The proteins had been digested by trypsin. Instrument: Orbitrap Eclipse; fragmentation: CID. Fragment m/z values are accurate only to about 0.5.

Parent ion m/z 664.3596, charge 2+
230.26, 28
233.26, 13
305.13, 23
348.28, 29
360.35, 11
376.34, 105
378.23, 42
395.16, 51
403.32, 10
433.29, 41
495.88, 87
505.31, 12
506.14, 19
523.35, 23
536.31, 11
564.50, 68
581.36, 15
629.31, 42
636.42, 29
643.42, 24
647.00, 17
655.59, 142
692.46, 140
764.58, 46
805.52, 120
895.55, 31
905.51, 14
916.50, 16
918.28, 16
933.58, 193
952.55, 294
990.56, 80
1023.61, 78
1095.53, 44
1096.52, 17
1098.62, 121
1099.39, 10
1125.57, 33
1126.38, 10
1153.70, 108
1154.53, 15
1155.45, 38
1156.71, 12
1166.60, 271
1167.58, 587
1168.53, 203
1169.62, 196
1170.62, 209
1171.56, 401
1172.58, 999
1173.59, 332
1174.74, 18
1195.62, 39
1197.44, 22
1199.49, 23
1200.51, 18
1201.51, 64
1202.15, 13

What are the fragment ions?
y(3) +GYR: 395.16
y(4) +Q: 523.35
y(5) +L: 636.42
y(6) +Q: 764.58
y(7) +M: 895.55
y(8) +G: 952.55
b(1) +[TMTpro]-A: 376.34
b(2) +G: 433.29
b(3) +M: 564.50
b(4) +Q: 692.46
b(5) +L: 805.52
b(6) +Q: 933.58
b(7) +G: 990.56
b(8) +Y: 1153.70
y(3)-NH3: 378.23
a(1): 348.28
prec-H2O^2: 655.59
b(8)+i: 1154.53

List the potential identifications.
[TMTpro]-AGMQLQGYR 99%

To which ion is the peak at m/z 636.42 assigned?
The signal at m/z 636.42 corresponds to y(5), namely the last 5 residues (LQGYR), charge 1+.

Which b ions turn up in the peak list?
b1, b2, b3, b4, b5, b6, b7 and b8.

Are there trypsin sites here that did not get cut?
None present.

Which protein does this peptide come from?
Aspartate aminotransferase, mitochondrial (Got2, P05202), residues 172 to 180.